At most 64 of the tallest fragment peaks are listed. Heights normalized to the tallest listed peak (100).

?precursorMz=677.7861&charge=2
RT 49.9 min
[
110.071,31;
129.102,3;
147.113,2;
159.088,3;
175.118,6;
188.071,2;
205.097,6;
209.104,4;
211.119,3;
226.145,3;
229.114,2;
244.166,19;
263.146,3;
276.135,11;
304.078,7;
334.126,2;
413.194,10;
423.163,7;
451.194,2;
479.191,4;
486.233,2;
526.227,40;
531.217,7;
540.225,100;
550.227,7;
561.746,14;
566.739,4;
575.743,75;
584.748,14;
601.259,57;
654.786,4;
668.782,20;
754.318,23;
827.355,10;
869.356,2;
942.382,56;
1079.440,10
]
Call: AREEDPEDHAW [near certain]
PTMs: none
Calculated monoisotopic mass: 1353.5586 Da
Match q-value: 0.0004
Source protein: Secreted protein (HPBE_LOCUS10653, A0A183FRZ2)
Protein positions: 23-33
Taxon: Heligmosomoides polygyrus
Cleavage: one end was not made by the enzyme
Residues the ladder does not order: A1-E4, P6-E7
Fragment matches:
[
110.071,31 "imm. H";
129.102,3 "?";
147.113,2 "?";
159.088,3 "?";
175.118,6 "?";
188.071,2 "?";
205.097,6 "y1";
209.104,4 "int HA";
211.119,3 "b2-17";
226.145,3 "?";
229.114,2 "?";
244.166,19 "?";
263.146,3 "?";
276.135,11 "y2";
304.078,7 "?";
334.126,2 "?";
413.194,10 "y3";
423.163,7 "?";
451.194,2 "?";
479.191,4 "int PEDH";
486.233,2 "b4";
526.227,40 "?";
531.217,7 "b9-18^2";
540.225,100 "b9^2";
550.227,7 "int PEDHA";
561.746,14 "?";
566.739,4 "b10-18^2";
575.743,75 "b10^2";
584.748,14 "?";
601.259,57 "b5";
654.786,4 "?";
668.782,20 "p-18^2";
754.318,23 "y6";
827.355,10 "b7";
869.356,2 "?";
942.382,56 "b8";
1079.440,10 "b9"
]

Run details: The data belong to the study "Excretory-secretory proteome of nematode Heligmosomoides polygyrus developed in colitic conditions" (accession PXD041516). Sample organism: Heligmosomoides polygyrus bakeri. Sample details: material: excretory-secretory products; time: L4 stage (6 days post infection). Proteins were digested with trypsin. Source instrument: LTQ Orbitrap Elite.